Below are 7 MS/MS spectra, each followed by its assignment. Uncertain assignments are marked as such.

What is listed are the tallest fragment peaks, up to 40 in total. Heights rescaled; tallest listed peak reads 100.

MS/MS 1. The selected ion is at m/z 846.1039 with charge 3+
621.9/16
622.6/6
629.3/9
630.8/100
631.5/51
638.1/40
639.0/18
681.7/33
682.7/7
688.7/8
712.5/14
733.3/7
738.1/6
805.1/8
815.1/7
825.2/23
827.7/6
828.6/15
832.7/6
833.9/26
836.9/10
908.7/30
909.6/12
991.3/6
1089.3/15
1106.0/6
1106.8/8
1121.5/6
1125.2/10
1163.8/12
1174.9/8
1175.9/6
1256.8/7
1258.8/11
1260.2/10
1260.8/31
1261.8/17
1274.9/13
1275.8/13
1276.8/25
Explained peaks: y12++ at 630.8 | y13++ at 681.7 | y19+++ at 688.7 | y6 at 712.5 | y14++ at 738.1 | b14++ at 815.1 | y8 at 908.7 | y8 M+1 at 909.6 | y10 at 1106.8 | y11 at 1163.8 | b10-H2O at 1258.8 | y12 at 1260.8 | y12 M+1 at 1261.8 | b10 at 1276.8
Interpretation: M[Oxidation]YYHQPLLLTPGPTPVPDAIMR[Label:13C(6)15N(4)]
Conf.: likely
Alternative assignments: MYYH[Oxidation]QPLLLTPGPTPVPDAIMR[Label:13C(6)15N(4)] [unlikely]
The peaks do not settle the modification site.
Neutral mass: 2535.290 Da

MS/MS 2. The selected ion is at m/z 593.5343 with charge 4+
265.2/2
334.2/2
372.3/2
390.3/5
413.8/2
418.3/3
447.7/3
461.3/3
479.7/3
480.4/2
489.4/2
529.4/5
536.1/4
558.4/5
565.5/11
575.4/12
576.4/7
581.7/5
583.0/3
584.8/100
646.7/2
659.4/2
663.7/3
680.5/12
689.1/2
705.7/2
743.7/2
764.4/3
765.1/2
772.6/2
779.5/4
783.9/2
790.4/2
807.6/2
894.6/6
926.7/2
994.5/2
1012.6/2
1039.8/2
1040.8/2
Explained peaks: y9++ at 479.7 | b11++ at 663.7 | b13++ at 764.4
Interpretation: AYR[Label:13C(6)15N(4)]DEDR[Label:13C(6)15N(4)]VADDSNTPTFVSGK[Label:13C(6)15N(2)]
Conf.: possible
Neutral mass: 2370.108 Da

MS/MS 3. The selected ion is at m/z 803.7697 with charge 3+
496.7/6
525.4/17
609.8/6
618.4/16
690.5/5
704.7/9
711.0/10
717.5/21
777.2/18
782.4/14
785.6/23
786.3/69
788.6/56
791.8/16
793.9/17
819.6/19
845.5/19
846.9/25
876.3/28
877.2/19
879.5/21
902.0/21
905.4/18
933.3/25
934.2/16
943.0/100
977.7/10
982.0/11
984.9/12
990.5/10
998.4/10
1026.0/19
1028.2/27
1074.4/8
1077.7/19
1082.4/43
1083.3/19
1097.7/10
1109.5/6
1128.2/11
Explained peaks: b6 at 525.4 | y11++ at 609.8 | y5 at 618.4 | y6 at 717.5 | y7 at 788.6 | b18++ at 846.9 | y18++ at 943.0 | y20++ at 1028.2 | y21++ or b22++ at 1077.7 | b23++ at 1128.2
Interpretation: AIAVGIPGIQVDGMDALAVYQATK[Label:13C(6)15N(2)]
Conf.: probable
PTMs: a heavy SILAC label on K24 | Chemical formula: C101[13C]6H177N25[15N]2O33S | Calculated monoisotopic mass: 2408.2865 Da | Neutral mass: 2408.287 Da

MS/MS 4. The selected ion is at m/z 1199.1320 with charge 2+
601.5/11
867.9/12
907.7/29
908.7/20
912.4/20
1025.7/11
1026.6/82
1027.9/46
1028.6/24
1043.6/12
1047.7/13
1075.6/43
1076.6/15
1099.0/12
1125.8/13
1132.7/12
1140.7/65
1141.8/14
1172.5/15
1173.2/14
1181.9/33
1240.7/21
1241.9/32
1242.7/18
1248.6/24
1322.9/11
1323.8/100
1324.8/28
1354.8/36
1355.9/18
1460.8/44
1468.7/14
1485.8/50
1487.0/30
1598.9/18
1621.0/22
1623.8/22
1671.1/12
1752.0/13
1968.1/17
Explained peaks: y5 at 601.5 | b10-H2O at 1025.7 | y9 at 1026.6 | b10 at 1043.6 | y10 at 1140.7 | y10 M+1 at 1141.8 | b12-NH3 at 1240.7 | y11 at 1241.9 | y11 M+1 at 1242.7 | y12 at 1354.8 | y12 M+1 at 1355.9 | b14 at 1468.7 | y13 at 1485.8 | y13 M+1 at 1487.0 | y14 at 1598.9
Interpretation: VVNENTAAIMLTNPNTLGIFEK[Label:13C(6)15N(2)]
Conf.: probable
PTMs: a heavy SILAC label on K22 | Chemical formula: C99[13C]6H173N25[15N]2O34S | Calculated monoisotopic mass: 2396.2501 Da | Neutral mass: 2396.249 Da

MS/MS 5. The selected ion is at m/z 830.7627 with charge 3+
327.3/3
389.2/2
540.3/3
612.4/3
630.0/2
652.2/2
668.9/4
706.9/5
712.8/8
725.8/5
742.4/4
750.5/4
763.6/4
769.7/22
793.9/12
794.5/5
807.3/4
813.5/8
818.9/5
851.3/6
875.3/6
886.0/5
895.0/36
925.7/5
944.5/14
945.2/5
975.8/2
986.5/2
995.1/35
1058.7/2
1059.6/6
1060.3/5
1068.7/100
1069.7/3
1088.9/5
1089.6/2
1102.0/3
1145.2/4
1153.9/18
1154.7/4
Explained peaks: a4 at 327.3 | y4 at 540.3 | y10++ at 612.4 | y11++ at 668.9 | y18+++ at 712.8 | y6 at 742.4 | y20+++ or b21+++ at 769.7 | y13++ at 793.9 | y7 at 813.5 | y15++ at 895.0 | b17++ at 925.7 | y16++ at 944.5 | y17++ at 995.1 | y18++ at 1068.7 | y20++ or b21++ at 1153.9
Interpretation: ALGIFTVSDHILR[Label:13C(6)15N(4)]DEATTPEER[Label:13C(6)15N(4)]
Conf.: confident
PTMs: a heavy SILAC label on R13 and a heavy SILAC label on R22 | Chemical formula: C95[13C]12H172N22[15N]8O37 | Calculated monoisotopic mass: 2489.2665 Da | Neutral mass: 2489.266 Da

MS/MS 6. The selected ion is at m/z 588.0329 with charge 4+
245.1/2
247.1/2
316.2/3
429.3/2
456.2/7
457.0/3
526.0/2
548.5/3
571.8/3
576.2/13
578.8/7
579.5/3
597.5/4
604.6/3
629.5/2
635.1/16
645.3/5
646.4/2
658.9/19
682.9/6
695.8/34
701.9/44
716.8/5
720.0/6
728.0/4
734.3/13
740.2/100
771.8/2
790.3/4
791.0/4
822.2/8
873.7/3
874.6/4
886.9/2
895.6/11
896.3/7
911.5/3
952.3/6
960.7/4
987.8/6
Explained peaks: b2 at 247.1 | y7++ at 456.2 | y15+++ at 635.1 | y16+++ at 658.9 | y17-H2O+++ at 695.8 | y17+++ at 701.9 | b12++ at 720.0 | y18-H2O+++ at 734.3 | y18+++ at 740.2 | b7-H2O at 790.3 | y13++ at 822.2 | y14++ at 895.6 | y7 at 911.5
Interpretation: MDEALFTEHLNHPVSYYFK[Label:13C(6)15N(2)]
Conf.: confident
PTMs: a heavy SILAC label on K19 | Chemical formula: C103[13C]6H153N23[15N]2O31S | Calculated monoisotopic mass: 2348.1027 Da | Neutral mass: 2348.102 Da

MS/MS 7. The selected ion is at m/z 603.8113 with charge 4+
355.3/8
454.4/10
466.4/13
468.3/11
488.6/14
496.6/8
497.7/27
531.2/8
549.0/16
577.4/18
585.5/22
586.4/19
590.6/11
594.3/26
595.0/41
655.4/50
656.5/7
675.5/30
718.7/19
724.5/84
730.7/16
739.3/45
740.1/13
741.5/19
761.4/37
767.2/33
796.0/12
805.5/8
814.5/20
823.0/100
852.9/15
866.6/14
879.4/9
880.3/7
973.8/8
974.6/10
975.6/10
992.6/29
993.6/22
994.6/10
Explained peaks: y3 at 355.3 | b4 or y4-H2O at 466.4 | b8++ at 468.3 | y14+++ at 531.2 | b14+++ at 549.0 | y6 at 655.4 | y6 M+1 at 656.5 | y12++ at 675.5 | y19+++ or b19+++ at 724.5 | y13++ at 739.3 | y20+++ at 767.2 | y14++ at 796.0 | b7-NH3 at 805.5 | b14++ at 823.0 | y15++ at 852.9 | b15++ at 879.4 | y17++ at 973.8
Interpretation: LQSHIENLQNR[Label:13C(6)15N(4)]GEDIGNEISK[Label:13C(6)15N(2)]
Conf.: confident
PTMs: a heavy SILAC label on R11 and a heavy SILAC label on K21 | Chemical formula: C87[13C]12H164N26[15N]6O37 | Calculated monoisotopic mass: 2411.2160 Da | Neutral mass: 2411.216 Da

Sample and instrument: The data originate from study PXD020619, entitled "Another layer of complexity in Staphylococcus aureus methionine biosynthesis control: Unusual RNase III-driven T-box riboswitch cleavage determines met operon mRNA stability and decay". The sample under study is from Staphylococcus aureus subsp. aureus str. Newman. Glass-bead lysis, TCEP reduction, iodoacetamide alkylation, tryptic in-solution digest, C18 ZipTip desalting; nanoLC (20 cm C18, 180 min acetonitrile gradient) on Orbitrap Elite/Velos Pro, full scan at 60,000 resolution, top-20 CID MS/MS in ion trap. The digestion used trypsin. Fragment masses are of low resolution, good to about 0.5 m/z.